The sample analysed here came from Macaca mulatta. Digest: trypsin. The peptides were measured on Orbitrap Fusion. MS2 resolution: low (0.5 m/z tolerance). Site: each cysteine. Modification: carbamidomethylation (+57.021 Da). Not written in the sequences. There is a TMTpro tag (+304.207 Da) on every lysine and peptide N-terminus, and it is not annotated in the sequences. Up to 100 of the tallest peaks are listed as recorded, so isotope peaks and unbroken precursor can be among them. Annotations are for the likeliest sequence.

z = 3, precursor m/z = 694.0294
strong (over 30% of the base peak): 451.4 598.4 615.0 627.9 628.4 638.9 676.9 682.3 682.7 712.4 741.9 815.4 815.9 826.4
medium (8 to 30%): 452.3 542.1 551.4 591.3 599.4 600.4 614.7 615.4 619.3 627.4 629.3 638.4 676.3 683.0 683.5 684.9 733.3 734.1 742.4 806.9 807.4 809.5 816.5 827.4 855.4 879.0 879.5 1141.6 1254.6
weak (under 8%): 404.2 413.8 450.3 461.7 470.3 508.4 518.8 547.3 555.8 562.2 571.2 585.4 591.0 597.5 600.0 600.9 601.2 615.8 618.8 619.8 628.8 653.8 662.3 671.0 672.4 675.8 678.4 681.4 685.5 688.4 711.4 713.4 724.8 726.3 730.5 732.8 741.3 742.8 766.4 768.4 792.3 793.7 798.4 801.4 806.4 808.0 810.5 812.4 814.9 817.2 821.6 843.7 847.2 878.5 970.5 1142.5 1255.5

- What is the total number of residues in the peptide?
  13 amino acid residues.

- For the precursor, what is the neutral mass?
  2079.066 Da, where the mass equals 3 times (m/z − 1.00728).

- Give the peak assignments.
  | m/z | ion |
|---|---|
| 404.2 | b1 |
| 451.4 | y1 |
| 452.3 | y1 isotope |
| 551.4 | b2 |
| 555.8 | y7++ |
| 598.4 | y2 |
| 599.4 | y2 isotope |
| 627.9 | b9++ |
| 638.4 | b3 |
| 712.4 | y3 |
| 713.4 | y3 isotope |
| 741.9 | b11++ |
| 809.5 | y4-NH3 |
| 810.5 | y4-NH3 isotope |
| 815.4 | b12++ |
| 826.4 | y4 |
| 827.4 | y4 isotope |
| 855.4 | b5 |
| 970.5 | b6 |
| 1141.6 | b8 |
| 1142.5 | b8 isotope |
| 1254.6 | b9 |
| 1255.5 | b9 isotope |

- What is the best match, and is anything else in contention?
  VFSGCDGNLNNFK
P(correct): 99%

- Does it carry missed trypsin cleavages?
  The peptide contains none.

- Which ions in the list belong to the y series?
  y1, y2, y3, y4 and y7.

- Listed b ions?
  b1, b2, b3, b5, b6, b8, b9, b11 and b12.